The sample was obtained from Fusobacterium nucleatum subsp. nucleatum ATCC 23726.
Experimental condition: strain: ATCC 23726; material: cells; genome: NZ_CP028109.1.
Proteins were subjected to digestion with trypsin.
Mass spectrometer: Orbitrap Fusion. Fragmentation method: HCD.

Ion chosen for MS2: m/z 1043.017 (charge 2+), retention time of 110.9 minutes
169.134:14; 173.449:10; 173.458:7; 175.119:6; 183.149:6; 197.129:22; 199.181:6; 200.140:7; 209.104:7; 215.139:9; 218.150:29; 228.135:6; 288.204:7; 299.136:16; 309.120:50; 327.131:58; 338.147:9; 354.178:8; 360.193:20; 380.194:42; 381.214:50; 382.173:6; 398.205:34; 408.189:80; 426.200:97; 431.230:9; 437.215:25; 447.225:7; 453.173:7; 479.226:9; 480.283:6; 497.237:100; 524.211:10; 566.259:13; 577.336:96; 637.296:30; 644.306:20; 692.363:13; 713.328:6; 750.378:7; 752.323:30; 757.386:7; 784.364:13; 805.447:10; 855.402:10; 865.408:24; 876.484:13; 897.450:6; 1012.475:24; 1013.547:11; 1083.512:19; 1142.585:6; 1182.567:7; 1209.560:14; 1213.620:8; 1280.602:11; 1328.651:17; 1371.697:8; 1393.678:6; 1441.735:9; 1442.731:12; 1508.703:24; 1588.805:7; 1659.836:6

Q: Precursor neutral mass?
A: 2084.019 Da, which is the difference m/z − 1.00728 multiplied by 2.

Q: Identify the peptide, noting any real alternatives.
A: (pyro)-QGGTVAFIDAEHALDPVYAK (99%)

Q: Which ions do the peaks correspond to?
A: 218.150 is y2; 381.214 is y3; 480.283 is y4; 577.336 is y5; 692.363 is y6; 805.447 is y7; 876.484 is y8; 1013.547 is y9; 1142.585 is y10; 1213.620 is y11; 1328.651 is y12; 1441.735 is y13; 1588.805 is y14; 1659.836 is y15; 327.131 is b4; 426.200 is b5; 497.237 is b6; 644.306 is b7; 757.386 is b8; 1209.560 is b12; 1280.602 is b13; 1393.678 is b14; 1508.703 is b15; 200.140 is y2-H2O; 309.120 is b4-H2O; 408.189 is b5-H2O; 479.226 is b6-H2O; 299.136 is a4; 398.205 is a5; 169.134 is int(PV-CO); 197.129 is int(PV); 209.104 is int(HA); 338.147 is int(AEH); 360.193 is int(PVY); 431.230 is int(PVYA); 437.215 is int(HALD); 447.225 is int(AFID); 453.173 is int(DAEH); 1442.731 is y13 iso1

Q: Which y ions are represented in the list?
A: y2, y3, y4, y5, y6, y7, y8, y9, y10, y11, y12, y13, y14 and y15.

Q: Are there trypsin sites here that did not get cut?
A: No, none.